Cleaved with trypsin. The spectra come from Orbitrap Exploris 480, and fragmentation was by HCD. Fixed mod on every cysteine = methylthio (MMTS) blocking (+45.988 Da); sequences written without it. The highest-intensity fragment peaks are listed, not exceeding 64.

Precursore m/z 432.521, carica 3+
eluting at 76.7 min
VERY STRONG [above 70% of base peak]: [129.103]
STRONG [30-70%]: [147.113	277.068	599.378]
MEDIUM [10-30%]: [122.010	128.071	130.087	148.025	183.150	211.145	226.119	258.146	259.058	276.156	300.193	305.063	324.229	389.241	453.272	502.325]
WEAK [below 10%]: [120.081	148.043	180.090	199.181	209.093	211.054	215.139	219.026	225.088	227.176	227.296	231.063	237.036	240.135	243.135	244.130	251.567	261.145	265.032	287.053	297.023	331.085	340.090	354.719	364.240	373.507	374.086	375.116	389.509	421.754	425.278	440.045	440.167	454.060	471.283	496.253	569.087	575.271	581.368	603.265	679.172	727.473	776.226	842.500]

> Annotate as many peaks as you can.
147.113 [y1], 276.156 [y2], 389.241 [y3], 502.325 [y4], 599.378 [y5], 300.193 [y5^2], 727.473 [y6], 364.240 [y6^2], 842.500 [y7], 421.754 [y7^2], 496.253 [y8^2], 305.063 [b2], 454.060 [b3], 569.087 [b4], 129.103 [y1-H2O], 130.087 [y1-NH3], 258.146 [y2-H2O], 581.368 [y5-H2O], 287.053 [b2-H2O], 679.172 [b5-H2O], 340.090 [b5-H2O^2], 776.226 [b6-H2O], 128.071 [a1], 277.068 [a2], 183.150 [internal PL-CO], 199.181 [internal LL-CO], 211.145 [internal PL], 215.139 [internal LE-CO], 227.176 [internal LL], 237.036 [internal CD-CO], 243.135 [internal LE], 244.130 [internal DK], 265.032 [internal CD], 324.229 [internal PLL], 453.272 [internal PLLE]

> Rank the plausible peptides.
[+26.0157]-ECCDKPLLEK
Confidence: 90%

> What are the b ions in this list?
b2, b3 and b4.